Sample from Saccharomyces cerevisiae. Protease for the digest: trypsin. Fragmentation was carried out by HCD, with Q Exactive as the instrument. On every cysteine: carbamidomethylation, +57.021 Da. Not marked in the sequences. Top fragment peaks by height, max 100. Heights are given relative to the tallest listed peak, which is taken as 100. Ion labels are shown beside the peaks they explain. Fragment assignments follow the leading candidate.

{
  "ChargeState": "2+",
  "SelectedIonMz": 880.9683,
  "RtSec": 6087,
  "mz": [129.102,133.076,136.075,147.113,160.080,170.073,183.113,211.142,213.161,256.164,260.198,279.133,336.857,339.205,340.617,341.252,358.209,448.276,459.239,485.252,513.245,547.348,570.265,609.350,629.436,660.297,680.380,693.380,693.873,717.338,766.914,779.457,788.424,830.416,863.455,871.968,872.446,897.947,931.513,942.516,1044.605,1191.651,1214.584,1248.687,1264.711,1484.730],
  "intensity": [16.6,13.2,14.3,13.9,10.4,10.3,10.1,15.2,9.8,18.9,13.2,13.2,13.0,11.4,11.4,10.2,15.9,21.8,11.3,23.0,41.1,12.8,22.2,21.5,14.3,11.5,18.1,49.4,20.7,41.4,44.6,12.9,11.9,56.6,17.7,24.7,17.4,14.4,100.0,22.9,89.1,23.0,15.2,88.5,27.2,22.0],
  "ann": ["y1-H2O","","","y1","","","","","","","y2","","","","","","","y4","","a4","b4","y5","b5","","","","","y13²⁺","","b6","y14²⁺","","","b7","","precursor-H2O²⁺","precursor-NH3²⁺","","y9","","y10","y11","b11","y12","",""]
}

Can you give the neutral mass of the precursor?
Neutral mass: 1759.922 Da; formula: (m/z − 1.00728) × 2.

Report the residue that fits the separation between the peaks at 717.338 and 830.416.
The separation is 113.078, consistent with leucine or isoleucine (L/I) at residue mass 113.084.

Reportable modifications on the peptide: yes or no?
Nope.

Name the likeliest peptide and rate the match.
LDFHGFLPSEAVSTLK (prob. 99%)

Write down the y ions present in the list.
y1, y2, y4, y5, y9, y10, y11, y12, y13 and y14.

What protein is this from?
Endonuclease CUE2 (CUE2, P36075), residues 347 to 362.